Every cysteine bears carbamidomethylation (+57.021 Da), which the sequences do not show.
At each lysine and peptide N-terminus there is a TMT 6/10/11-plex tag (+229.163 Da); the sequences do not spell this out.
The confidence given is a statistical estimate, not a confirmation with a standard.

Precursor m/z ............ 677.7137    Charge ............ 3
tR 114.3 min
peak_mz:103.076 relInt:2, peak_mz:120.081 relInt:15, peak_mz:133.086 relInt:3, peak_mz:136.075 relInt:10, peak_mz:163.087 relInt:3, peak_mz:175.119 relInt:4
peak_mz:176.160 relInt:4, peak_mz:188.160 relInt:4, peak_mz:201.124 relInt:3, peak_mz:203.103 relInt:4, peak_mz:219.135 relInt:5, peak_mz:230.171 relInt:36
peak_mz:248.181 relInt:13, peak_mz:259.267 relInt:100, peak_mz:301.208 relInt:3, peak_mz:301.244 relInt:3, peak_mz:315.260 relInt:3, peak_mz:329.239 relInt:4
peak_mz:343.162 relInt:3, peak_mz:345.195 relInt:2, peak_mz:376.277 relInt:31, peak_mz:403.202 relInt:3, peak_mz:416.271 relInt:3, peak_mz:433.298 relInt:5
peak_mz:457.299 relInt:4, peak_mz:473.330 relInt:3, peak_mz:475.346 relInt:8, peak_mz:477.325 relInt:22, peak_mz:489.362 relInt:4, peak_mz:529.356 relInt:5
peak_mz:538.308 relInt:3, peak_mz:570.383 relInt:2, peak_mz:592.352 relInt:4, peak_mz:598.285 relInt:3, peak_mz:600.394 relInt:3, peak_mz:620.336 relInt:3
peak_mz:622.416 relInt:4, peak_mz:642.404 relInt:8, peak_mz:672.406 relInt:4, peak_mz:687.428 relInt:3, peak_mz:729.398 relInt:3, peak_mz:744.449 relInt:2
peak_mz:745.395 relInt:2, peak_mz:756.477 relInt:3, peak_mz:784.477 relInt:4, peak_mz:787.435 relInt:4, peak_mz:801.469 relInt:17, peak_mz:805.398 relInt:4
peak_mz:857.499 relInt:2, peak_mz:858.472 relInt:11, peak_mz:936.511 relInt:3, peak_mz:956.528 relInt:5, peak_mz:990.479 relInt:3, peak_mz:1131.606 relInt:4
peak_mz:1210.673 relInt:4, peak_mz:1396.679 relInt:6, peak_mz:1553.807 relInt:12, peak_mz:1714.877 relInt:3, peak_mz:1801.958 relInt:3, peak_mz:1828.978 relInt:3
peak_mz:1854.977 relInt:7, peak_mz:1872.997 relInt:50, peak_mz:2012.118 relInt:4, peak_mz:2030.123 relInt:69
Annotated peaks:
- 175.119: y1 +R
- 672.406: y6
- 787.435: y7 +D
- 858.472: y8 +A
- 1131.606: y11 +SSV
- 416.271: b2 +SV
- 529.356: b3 +I
- 600.394: b4 +A
- 687.428: b5 +S
- 744.449: b6 +G
- 801.469: b7 +G
- 230.171: cleaved tag
Ranked matches:
#1 SVIASGGVSSVADLEALAR, probable, 85%
Modifications: only the fixed ones | Chemical formula: C84[13C]4H152N23[15N]O30 | Monoisotopic mass: 2030.1211 Da | Error: -0.9 ppm | Matched intensity: 17% | Source protein: 1-(5-phosphoribosyl)-5-[(5-phosphoribosylamino)methylideneamino] imidazole-4-carboxamide isomerase (hisA, O35006) | Residues: 195-213 | Order not shown by the fragments: S1-V2, S9-V11, L14-A18

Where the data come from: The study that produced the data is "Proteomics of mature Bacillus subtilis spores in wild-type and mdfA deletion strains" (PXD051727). The sample was taken from Bacillus subtilis PY79. Conditions of this sample: strain: PY79; material: mature spores; extract: high pH reversed-phase peptide fraction; fraction: 4. Proteins were digested with trypsin. Which instrument? Orbitrap Fusion.